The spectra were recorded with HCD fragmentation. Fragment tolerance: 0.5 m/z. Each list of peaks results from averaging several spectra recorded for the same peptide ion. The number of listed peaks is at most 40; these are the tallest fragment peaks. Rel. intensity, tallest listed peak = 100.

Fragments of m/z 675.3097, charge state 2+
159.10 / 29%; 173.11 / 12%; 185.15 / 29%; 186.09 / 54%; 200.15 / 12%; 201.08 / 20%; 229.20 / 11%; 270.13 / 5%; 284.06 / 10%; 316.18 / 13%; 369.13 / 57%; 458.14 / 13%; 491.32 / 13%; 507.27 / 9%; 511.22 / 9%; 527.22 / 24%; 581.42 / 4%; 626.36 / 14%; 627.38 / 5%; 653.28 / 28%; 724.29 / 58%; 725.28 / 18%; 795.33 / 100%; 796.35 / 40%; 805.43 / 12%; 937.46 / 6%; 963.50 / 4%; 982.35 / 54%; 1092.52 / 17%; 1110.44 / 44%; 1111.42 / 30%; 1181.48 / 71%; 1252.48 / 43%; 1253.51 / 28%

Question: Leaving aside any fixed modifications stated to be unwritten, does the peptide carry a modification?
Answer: No, there is none to report.

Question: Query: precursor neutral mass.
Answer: In daltons, 1348.605, from (m/z − 1.00728) × 2.

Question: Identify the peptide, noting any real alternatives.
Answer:
  PAAEWAAEDYAR, 0.99

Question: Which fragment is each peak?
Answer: y5 = 653.28; y6 = 724.29; y7 = 795.33; y8^2 = 491.32; y9 = 1110.44; y10 = 1181.48; y11 = 1252.48; b4 = 369.13; b6 = 626.36; y4-NH3 = 507.27; y8-H2O = 963.50; y9-H2O = 1092.52; a5 = 527.22; immonium W = 159.10; b6 iso1 = 627.38; y6 iso1 = 725.28; y7 iso1 = 796.35; y9 iso1 = 1111.42; y11 iso1 = 1253.51

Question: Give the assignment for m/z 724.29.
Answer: At m/z 724.29 the ion is y6, which denotes the last 6 residues (AEDYAR), charge 1+.

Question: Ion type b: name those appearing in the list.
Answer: b4 and b6.